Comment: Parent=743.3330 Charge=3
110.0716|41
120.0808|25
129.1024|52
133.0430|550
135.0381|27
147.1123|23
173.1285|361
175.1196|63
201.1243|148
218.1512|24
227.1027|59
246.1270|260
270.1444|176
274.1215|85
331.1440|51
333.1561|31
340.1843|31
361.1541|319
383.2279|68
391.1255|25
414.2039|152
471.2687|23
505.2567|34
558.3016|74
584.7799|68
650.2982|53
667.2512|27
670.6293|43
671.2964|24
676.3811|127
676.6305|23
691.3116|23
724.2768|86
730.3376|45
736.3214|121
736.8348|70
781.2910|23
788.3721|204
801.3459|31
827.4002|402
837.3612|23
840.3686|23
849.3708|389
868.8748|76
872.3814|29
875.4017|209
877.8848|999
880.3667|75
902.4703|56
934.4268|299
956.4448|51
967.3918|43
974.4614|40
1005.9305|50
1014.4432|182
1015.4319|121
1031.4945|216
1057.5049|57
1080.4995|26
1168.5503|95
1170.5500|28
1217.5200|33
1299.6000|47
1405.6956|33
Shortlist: {"SLC[Carbamidomethyl]IGPEGDMHGVSPGEC[Carbamidomethyl]AVR": "near certain"}
Theoretical neutral mass: 2226.9820 Da
Backbone bonds with an ion: 14 of 20
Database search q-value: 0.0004
Peptide ends: one end was not made by the enzyme
Fragment matches: 175.1196 (y1); 505.2567 (y4); 691.3116 (y6); 788.3721 (y7); 875.4017 (y8); 974.4614 (y9); 1031.4945 (y10); 1168.5503 (y11); 584.7799 (y11 2+); 1299.6000 (y12); 650.2982 (y12 2+); 736.3214 (y14 2+); 849.3708 (y16 2+); 877.8848 (y17 2+); 934.4268 (y18 2+); 1014.4432 (y19 2+); 676.6305 (y19 3+); 201.1243 (b2); 361.1541 (b3); 956.4448 (y9-H2O); 840.3686 (y16-H2O 2+); 868.8748 (y17-H2O 2+); 1005.9305 (y19-NH3 2+); 173.1285 (a2); 333.1561 (a3); 227.1027 (PE internal); 246.1270 (LC[Carbamidomethyl]-CO internal); 274.1215 (LC[Carbamidomethyl] internal); 331.1440 (C[Carbamidomethyl]IG internal); 667.2512 (PEGDMH internal); 110.0716 (immonium H); 133.0430 (immonium C(cam))

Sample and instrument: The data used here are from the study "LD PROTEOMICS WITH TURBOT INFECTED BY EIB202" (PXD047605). The sample is from Scophthalmus maximus. Sample details: material: liver lipid droplets; time: 48 hours post-injection; treatment: PBS injection (control). Proteins were proteolysed with trypsin. Setup: Q Exactive HF, HCD.